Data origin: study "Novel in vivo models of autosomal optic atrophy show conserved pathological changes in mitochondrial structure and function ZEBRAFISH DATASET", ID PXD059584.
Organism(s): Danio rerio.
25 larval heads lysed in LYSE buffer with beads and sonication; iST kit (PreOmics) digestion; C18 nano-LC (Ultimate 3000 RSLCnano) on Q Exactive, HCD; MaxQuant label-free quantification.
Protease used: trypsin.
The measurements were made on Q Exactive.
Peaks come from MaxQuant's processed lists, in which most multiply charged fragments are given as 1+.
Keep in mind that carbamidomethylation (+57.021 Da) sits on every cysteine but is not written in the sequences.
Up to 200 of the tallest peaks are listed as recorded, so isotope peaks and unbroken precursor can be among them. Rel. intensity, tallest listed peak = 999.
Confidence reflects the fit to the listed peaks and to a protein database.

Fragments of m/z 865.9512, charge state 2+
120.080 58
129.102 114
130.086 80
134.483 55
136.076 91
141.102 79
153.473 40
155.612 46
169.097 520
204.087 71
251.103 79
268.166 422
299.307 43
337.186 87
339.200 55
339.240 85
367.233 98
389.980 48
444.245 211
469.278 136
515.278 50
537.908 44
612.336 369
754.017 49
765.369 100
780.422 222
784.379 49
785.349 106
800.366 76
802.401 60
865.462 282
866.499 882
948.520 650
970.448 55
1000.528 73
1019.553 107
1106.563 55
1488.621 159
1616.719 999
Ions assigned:
* 444.245 = y4
* 515.278 = y5
* 612.336 = y6
* 780.422 = y8
* 948.520 = y10
* 1019.553 = y11
* 169.097 = b2
* 268.166 = b3
* 367.233 = b4
* 129.102 = y1-H2O
* 130.086 = y1-NH3
* 765.369 = b8-H2O
* 141.102 = a2
* 339.240 = a4
* 337.186 = internal APAP
Call: PAVVEESAPAPAPAPAEK
Certainty: 0.99
Calculated monoisotopic mass: 1729.8887 Da
Mass error: -0.5 ppm
Intensity explained: 47%
Backbone bonds with an ion: 9 of 17
Source protein: H1 histone family, member X (h1-10, Q802U8)
Position in protein: 2-19
Taxon: Danio rerio